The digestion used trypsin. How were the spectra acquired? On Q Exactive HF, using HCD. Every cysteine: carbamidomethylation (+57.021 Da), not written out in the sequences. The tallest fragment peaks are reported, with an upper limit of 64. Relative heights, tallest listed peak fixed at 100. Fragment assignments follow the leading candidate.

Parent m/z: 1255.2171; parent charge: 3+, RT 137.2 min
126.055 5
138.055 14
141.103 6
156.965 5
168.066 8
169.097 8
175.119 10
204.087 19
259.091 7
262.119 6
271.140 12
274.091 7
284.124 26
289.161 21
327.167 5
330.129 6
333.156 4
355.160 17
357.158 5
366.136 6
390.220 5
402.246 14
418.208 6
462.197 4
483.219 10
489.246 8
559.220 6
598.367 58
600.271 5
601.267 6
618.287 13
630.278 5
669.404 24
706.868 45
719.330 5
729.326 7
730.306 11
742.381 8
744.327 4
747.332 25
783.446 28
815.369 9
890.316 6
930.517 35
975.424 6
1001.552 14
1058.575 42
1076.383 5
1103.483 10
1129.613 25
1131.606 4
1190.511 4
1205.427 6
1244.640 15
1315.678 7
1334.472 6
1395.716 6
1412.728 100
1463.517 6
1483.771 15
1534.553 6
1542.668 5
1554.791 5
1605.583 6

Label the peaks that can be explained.
1412.728 -> y14, 598.367 -> y5, 706.868 -> y14++, 1058.575 -> y10, 930.517 -> y8, 783.446 -> y7, 284.124 -> int(PAD), 747.332 -> b7, 1129.613 -> y11, 669.404 -> y6, 289.161 -> y2, 355.160 -> int(APAD), 1483.771 -> y15, 1244.640 -> y12, 1001.552 -> y9, 402.246 -> y3, 618.287 -> b6, 271.140 -> b3, 730.306 -> b7-NH3, 175.119 -> y1, 1103.483 -> b10, 483.219 -> int(PADAGA), 742.381 -> y15++, 169.097 -> int(AP), 489.246 -> b5, 259.091 -> int(EE), 729.326 -> b7-H2O, 1315.678 -> y13, 141.103 -> int(AP-CO), 975.424 -> b9, 418.208 -> b4, 1395.716 -> y14-NH3, 601.267 -> b6-NH3, 262.119 -> int(NF), 330.129 -> int(AEE), 559.220 -> int(PMQSD), 357.158 -> int(PMQ), 1554.791 -> y16, 600.271 -> b6-H2O, 333.156 -> int(NFA), 1190.511 -> b11, 462.197 -> int(NFAE)

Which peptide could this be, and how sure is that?
GVNFAEEPMQSDSEDGEEEEAAPADAGAFNAPVINR (near certain, 99%)

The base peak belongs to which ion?
At m/z 1412.728: y14, corresponding to the last 14 residues (PADAGAFNAPVINR), charge 1+.